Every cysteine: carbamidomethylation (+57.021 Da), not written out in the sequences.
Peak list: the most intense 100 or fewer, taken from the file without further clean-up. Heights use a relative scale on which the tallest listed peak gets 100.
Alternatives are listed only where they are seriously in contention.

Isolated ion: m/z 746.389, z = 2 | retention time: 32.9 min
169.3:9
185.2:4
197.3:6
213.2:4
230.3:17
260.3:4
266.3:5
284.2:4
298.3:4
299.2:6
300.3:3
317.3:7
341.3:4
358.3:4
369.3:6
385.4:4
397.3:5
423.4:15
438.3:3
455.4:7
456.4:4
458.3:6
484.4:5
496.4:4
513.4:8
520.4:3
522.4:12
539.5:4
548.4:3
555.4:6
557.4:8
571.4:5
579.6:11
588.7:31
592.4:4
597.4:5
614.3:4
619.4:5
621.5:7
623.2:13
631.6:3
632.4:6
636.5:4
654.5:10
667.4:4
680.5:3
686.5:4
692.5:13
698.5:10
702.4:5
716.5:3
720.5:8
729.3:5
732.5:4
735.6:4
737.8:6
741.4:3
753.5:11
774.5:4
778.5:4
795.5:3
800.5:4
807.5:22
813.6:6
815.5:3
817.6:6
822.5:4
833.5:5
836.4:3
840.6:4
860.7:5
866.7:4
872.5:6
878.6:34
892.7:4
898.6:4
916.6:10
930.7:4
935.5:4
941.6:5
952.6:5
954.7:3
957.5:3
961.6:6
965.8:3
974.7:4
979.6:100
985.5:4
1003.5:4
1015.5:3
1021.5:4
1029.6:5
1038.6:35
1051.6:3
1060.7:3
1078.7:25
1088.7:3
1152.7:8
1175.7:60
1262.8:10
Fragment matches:
213.2,b2-NH3+
230.3,b2+
260.3,y2+
299.2,b3-H2O+
317.3,b3+
397.3,b4-NH3+
423.4,y3+
496.4,b5-NH3+
513.4,b5+
522.4,y4+
579.6,y11-H2O++
588.7,y11++
597.4,b6-NH3+
614.3,b6+
621.5,y5+
623.2,y12-H2O++
667.4,b7-H2O+
692.5,y6+
800.5,b8+
807.5,y7+
878.6,y8+
952.6,b10-H2O+
961.6,y9-H2O+
979.6,y9+
1051.6,b11-H2O+
1060.7,y10-H2O+
1078.7,y10+
1175.7,y11+
1262.8,y12+
Leading candidate: DNSPVTADAVVYIK (prob. 99%)
Mods: none; Molecular formula: C66H106N16O23; Calculated monoisotopic mass: 1490.7617 Da; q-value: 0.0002; Neutral mass: 1490.763 Da; Residues the ladder does not order: D1-N2, I13-K14

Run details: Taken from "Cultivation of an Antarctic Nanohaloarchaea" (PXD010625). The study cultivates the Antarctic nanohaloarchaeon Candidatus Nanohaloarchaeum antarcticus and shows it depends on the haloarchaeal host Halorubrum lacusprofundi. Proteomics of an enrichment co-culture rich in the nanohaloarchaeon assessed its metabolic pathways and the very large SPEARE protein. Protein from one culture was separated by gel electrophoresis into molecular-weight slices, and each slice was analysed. Sample details: run type: fraction series; organism: Candidatus Nanohaloarchaeum antarcticus with Halorubrum lacusprofundi (enrichment co-culture); material: cells (whole cell protein extract); extract: SDS-PAGE gel slice, in-gel trypsin digest; fraction: gel slice 52-95 kDa. Proteins were digested with trypsin. The instrument was Orbitrap Fusion Lumos. Fragments were measured at unit resolution, so match them within 0.5 m/z.